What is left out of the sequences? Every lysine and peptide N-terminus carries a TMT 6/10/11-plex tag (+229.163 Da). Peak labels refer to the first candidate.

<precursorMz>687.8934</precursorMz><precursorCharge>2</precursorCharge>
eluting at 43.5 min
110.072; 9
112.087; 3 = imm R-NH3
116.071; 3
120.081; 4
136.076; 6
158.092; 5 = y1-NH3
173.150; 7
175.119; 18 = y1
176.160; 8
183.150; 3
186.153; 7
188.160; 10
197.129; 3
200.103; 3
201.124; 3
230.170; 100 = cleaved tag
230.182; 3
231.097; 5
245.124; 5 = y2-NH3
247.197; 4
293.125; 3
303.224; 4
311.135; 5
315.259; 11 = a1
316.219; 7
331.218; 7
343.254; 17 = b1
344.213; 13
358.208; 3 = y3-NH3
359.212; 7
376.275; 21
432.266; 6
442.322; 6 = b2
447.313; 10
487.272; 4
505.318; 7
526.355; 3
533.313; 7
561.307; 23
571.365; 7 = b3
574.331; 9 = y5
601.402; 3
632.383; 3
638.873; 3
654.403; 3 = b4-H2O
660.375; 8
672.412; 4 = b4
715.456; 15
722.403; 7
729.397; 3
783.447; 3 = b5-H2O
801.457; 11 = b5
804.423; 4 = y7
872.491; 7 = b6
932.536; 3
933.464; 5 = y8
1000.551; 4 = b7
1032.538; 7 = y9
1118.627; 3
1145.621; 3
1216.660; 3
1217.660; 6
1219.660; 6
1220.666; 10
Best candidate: LVETEAQLSR
Probability: 99%
Alternative assignments: -
Molecular formula: C56[13C]4H104N15[15N]O20
Calculated monoisotopic mass: 1373.7717 Da
Error: +0.4 ppm
Explained intensity: 45%
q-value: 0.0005
Neutral mass: 1373.772 Da

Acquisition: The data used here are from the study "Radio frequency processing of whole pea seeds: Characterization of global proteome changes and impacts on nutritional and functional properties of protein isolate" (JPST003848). Organism(s): Lathyrus oleraceus subsp. oleraceus. The sample: material: seed protein isolate. The peptides result from digestion with trypsin. Instrument: Q Exactive, HCD.